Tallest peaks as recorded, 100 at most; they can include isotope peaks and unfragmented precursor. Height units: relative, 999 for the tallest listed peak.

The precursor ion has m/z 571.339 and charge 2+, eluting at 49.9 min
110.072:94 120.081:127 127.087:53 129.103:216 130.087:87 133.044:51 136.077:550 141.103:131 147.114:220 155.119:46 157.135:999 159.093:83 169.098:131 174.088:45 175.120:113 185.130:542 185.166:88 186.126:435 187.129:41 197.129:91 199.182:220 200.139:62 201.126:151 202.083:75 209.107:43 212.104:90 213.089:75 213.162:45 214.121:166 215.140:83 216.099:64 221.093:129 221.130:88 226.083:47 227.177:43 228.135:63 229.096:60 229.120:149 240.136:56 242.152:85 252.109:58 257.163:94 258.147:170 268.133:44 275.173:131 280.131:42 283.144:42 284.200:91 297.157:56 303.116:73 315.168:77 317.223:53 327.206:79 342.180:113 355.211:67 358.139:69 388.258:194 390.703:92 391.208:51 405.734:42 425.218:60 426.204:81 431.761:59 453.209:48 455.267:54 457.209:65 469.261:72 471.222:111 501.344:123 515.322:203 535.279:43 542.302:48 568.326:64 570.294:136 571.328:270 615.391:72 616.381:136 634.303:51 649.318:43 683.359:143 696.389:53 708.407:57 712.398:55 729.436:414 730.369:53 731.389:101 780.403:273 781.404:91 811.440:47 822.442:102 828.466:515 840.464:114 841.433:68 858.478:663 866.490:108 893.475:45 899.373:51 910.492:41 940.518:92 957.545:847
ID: AIVENNLLQK
ID confidence: 99%
Alternatives: -
Mods: none | Formula: C50H88N14O16 | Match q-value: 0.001 | Precursor neutral mass: 1140.663 Da | Order not shown by the fragments: A1-I2
Fragment annotation: y1 (147.114); y2 (275.173); y3 (388.258); y4 (501.344); y5 (615.391); y6 (729.436); y7 (858.478); y8 (957.545); b2 (185.130); b3 (284.200); y1-H2O (129.103); y1-NH3 (130.087); y2-H2O (257.163); y2-NH3 (258.147); y6-NH3 (712.398); y7-H2O (840.464); y8-NH3 (940.518); a2 (157.135); internal NNL (342.180); internal ENN (358.139); internal NNLL (455.267); internal VENN (457.209); internal ENNL (471.222)

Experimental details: Enzyme used for proteolysis: trypsin. Mass spectrometer Orbitrap Fusion Lumos, fragmentation HCD.